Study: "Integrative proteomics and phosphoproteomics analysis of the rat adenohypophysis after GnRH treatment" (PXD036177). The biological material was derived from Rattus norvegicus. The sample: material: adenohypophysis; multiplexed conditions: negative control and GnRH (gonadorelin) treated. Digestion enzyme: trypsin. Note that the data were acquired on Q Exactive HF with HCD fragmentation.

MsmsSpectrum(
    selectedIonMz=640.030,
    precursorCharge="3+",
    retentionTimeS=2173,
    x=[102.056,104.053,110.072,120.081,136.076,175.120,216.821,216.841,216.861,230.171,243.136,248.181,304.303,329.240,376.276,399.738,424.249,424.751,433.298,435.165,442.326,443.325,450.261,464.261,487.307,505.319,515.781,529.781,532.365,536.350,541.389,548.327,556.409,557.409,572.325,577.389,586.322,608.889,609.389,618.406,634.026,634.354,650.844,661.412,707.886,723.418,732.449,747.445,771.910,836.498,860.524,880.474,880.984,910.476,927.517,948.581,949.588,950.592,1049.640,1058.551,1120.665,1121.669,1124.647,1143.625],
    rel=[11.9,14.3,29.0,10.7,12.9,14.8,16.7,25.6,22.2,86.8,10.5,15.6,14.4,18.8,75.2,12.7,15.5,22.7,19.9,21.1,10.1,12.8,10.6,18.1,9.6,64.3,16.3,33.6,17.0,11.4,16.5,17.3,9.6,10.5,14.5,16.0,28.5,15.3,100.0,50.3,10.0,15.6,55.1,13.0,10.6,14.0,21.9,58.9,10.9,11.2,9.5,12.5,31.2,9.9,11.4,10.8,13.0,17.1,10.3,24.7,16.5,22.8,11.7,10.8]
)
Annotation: 376.276 -> y1 +K(tmt), 505.319 -> y2 +E, 618.406 -> y3 +L, 747.445 -> y4 +E, 860.524 -> y5 +I, 329.240 -> b1 +(tmt)-V, 399.738 -> b5(2+), 927.517 -> b6 +E, 464.261 -> b6(2+), 1058.551 -> b7 +M, 529.781 -> b7(2+), 586.322 -> b8(2+) +I, 650.844 -> b9(2+) +E, 771.910 -> b11(2+) +LE, 487.307 -> y2-H2O, 910.476 -> b6-NH3, 634.026 -> prec-H2O(3+), 634.354 -> prec-NH3(3+), 102.056 -> Imm-E, 104.053 -> Imm-M, 230.171 -> tag ion
Putative peptide: (tmt)-VRPSEEMIELEK(tmt)
P(correct): 99%
Chemical formula: C78[13C]8H146N18[15N]2O26S | Calculated monoisotopic mass: 1917.0647 Da | Bonds covered: 8 of 11 | Precursor neutral mass: 1917.068 Da | Residues the ladder does not order: R2-E5